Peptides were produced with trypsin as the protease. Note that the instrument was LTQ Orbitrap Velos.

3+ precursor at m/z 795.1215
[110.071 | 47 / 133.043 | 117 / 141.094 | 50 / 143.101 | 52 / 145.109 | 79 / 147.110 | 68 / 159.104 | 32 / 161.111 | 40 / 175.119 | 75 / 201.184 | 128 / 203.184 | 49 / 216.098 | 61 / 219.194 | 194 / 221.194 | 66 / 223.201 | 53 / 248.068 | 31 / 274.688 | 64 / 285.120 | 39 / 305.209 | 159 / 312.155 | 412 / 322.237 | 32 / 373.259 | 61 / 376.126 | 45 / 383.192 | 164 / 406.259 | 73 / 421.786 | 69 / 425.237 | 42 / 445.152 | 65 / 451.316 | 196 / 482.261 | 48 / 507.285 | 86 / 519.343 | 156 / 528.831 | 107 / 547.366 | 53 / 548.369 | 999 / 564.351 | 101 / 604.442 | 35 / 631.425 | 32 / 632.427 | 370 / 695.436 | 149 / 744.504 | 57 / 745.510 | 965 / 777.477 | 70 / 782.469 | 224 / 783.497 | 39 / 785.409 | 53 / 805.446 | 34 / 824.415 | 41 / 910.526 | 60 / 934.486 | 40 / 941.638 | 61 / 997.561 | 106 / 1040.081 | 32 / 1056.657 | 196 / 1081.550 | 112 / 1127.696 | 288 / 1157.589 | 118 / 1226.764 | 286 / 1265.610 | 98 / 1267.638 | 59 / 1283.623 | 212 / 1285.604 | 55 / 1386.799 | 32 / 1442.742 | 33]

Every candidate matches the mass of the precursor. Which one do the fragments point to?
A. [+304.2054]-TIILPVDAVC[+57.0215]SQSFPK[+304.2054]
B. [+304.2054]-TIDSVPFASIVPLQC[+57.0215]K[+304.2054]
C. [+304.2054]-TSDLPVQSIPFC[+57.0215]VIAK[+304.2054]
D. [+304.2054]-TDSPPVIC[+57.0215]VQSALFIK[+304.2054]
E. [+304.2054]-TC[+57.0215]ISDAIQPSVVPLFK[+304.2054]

Option A: [+304.2054]-TIILPVDAVC[+57.0215]SQSFPK[+304.2054]. Looking at matched b and y ions, we get 17 for A, 3 for B, 2 for C, 2 for D and 2 for E.

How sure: firm, 99%
Ions assigned: 133.043 (imm. C(cam)) | 216.098 (int(SQ)) | 248.068 (int(C[+57.0215]S)) | 274.688 (y2^2) | 305.209 (intact tag) | 312.155 (int(PVD)) | 376.126 (int(C[+57.0215]SQ)) | 383.192 (int(PVDA)) | 406.259 (b1) | 425.237 (int(LPVD)) | 451.316 (y1) | 482.261 (int(PVDAV)) | 519.343 (b2) | 548.369 (y2) | 632.427 (b3) | 695.436 (y3) | 745.510 (b4) | 782.469 (y4) | 910.526 (y5) | 941.638 (b6) | 997.561 (y6) | 1056.657 (b7) | 1127.696 (b8) | 1157.589 (y7) | 1226.764 (b9) | 1386.799 (b10)